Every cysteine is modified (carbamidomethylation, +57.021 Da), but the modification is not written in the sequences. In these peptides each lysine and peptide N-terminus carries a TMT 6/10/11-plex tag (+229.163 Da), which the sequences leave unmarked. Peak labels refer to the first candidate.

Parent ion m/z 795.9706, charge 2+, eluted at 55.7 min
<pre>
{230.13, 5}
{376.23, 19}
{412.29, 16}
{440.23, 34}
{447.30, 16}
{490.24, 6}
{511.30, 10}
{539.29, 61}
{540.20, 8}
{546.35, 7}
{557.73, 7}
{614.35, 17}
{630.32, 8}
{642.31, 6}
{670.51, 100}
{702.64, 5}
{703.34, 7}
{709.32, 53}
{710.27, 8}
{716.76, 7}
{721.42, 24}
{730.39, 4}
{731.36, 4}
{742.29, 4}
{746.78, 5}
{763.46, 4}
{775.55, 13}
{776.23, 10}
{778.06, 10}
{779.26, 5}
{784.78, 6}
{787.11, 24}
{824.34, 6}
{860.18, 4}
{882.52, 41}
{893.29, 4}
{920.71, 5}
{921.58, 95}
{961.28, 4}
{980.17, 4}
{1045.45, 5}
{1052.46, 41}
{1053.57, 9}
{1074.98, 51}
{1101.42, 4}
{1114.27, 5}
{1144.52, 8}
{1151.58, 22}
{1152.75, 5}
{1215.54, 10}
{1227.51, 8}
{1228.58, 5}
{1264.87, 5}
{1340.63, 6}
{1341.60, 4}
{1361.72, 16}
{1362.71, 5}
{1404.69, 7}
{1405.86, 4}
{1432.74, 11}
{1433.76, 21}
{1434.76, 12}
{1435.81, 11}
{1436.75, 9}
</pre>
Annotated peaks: 376.23 is y(1), 412.29 is a(2), 440.23 is b(2), 447.30 is y(2), 511.30 is a(3), 539.29 is b(3), 540.20 is b(3) M+1, 546.35 is y(3), 642.31 is a(4), 670.51 is b(4), 709.32 is y(4), 710.27 is y(4) M+1, 787.11 is precursor-H2O²⁺, 824.34 is y(5), 882.52 is b(6), 921.58 is y(6), 1045.45 is b(7), 1052.46 is y(7), 1053.57 is y(7) M+1, 1144.52 is b(8), 1151.58 is y(8), 1152.75 is y(8) M+1, 1215.54 is b(9), 1264.87 is y(9)
Peptide candidates:
1. PIVMPDYVAK: confident, 99%
Modified residues: only the fixed ones; Molecular formula: C69[13C]8H125N13[15N]2O18S; Monoisotopic mass: 1589.9257 Da; Backbone bonds with an ion: 9 of 9; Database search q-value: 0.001; Organism: Homo sapiens; Precursor neutral mass: 1589.927 Da

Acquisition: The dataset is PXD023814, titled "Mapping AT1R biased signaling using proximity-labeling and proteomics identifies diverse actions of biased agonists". Sample origin: Homo sapiens. Experimental condition: material: cells (streptavidin-enriched proximity-labeled proteins); genotype: doxycycline-inducible AT1R-APEX overexpression; extract: biotin-streptavidin enrichment; method: TMT multiplexed labeling, Orbitrap. Cleaved with trypsin. Fragmentation = CID. Fragment m/z values are accurate only to about 0.5.